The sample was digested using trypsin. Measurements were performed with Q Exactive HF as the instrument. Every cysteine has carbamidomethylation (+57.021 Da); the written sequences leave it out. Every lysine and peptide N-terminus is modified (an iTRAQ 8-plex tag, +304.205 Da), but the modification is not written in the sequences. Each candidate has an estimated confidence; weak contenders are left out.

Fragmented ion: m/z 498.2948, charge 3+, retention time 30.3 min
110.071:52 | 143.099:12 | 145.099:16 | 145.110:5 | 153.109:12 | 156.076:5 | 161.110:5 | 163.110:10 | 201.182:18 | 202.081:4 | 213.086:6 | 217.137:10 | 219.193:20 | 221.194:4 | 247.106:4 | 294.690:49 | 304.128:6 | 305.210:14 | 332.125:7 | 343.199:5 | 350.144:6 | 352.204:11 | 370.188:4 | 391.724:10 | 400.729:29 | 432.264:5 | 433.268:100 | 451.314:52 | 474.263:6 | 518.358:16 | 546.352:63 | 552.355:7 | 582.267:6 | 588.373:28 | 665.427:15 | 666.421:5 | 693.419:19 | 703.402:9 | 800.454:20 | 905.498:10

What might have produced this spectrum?
QLFPDHK (confidence 0.99)

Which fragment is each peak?
110.071  H immonium
213.086  int. PD
294.690  y2(2+)
305.210  tag ion
343.199  y3-18(2+)
350.144  int. PDH
352.204  y3(2+)
391.724  y4-18(2+)
400.729  y4(2+)
433.268  b1
451.314  y1
474.263  y5(2+)
518.358  a2
546.352  b2
588.373  y2
665.427  a3
693.419  b3
703.402  y3
800.454  y4
905.498  b5